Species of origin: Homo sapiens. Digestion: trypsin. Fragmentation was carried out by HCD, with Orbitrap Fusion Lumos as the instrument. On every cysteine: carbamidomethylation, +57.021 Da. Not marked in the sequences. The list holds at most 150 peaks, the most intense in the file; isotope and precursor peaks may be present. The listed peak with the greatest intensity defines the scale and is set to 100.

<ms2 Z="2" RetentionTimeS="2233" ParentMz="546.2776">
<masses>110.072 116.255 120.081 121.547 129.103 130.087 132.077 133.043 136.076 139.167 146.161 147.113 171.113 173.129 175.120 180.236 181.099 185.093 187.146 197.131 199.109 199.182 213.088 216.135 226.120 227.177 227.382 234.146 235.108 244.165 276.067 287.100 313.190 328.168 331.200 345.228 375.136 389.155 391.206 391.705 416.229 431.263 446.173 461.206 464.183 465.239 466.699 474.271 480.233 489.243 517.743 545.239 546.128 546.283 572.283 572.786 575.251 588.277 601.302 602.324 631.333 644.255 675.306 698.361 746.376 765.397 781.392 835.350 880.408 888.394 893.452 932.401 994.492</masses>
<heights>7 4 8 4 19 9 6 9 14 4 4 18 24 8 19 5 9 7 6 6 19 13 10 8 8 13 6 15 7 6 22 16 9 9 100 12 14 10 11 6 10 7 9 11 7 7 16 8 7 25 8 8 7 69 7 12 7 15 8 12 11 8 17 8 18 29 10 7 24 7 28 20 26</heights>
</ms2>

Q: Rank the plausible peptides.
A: PTFDNSVPSK
Posterior probability: 99%

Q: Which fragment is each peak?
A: y1 147.113; y2 234.146; y3 331.200; y7 746.376; y9 994.492; b2 199.109; b4 461.206; b5 575.251; y1-18 129.103; y1-17 130.087; y2-18 216.135; y3-18 313.190; b2-18 181.099; b3-18 328.168; a2 171.113; internal FDNS 464.183; imm F 120.081

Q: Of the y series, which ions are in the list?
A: y1, y2, y3, y7 and y9.

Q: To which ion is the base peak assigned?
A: m/z 331.200: y3, the last 3 residues (PSK), charge 1+.